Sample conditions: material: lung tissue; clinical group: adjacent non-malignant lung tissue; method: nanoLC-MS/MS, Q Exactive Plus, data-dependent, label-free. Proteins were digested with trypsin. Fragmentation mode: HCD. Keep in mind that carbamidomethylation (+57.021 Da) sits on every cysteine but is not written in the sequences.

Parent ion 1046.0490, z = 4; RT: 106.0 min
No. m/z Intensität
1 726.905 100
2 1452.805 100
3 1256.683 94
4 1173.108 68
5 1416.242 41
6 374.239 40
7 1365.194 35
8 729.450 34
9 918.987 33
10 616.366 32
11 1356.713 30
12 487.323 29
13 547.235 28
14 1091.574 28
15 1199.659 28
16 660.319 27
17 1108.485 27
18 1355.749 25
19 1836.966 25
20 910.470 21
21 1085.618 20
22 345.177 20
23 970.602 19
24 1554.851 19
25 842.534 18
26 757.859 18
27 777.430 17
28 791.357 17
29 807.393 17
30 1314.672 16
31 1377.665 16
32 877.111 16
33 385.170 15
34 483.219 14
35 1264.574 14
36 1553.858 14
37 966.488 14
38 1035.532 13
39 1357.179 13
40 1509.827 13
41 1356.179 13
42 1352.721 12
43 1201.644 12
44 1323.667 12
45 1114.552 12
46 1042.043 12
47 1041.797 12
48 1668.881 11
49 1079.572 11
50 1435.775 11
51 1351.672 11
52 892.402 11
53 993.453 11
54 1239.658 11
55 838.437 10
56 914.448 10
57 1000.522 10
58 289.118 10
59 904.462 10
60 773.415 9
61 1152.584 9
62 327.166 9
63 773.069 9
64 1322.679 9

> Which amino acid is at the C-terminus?
Lysine [K].

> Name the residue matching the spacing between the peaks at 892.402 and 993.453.
Subtraction gives 101.051, which matches the residue mass of threonine (T) (101.048).

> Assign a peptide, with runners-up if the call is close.
- SKESDIMTTN(deam)GVIHVVDKLLYPADTPVGNDQLLEILNK: very strong, 99%

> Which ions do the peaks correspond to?
y13++ 726.905 | y13+ 1452.805 | y11+ 1256.683 | b21++ 1173.108 | y3+ 374.239 | b25++ 1365.194 | y6+ 729.450 | y17++ 918.987 | y5+ 616.366 | y4+ 487.323 | b5+ 547.235 | b20++ 1091.574 | y10+ 1199.659 | b6+ 660.319 | b10+ 1108.485 | y12+ 1355.749 | y17+ 1836.966 | b25+++ 910.470 | y9+ 1085.618 | b3+ 345.177 | y8+ 970.602 | y14+ 13C 1554.851 | y7+ 842.534 | b14++ 757.859 | y14++ 777.430 | b7+ 791.357 | b15++ 807.393 | b24++ 1314.672 | b13+ 1377.665 | int(PADT) 385.170 | int(PVGND) 483.219 | b12+ 1264.574 | y14+ 1553.858 | b25-H2O++ 1356.179 | parent-NH3++++ 13C 1042.043 | parent-NH3++++ 1041.797 | y15+ 1668.881 | y13-NH3+ 1435.775 | b8+ 892.402 | b9+ 993.453 | y11-NH3+ 1239.658 | b23+++ 838.437 | b17++ 914.448 | y18++ 1000.522 | b3-H2O+ 327.166 | y36+++ 1322.679

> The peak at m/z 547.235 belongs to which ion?
The peak at m/z 547.235 is assigned to b5+, which represents the first 5 residues (SKESD), charge 1+.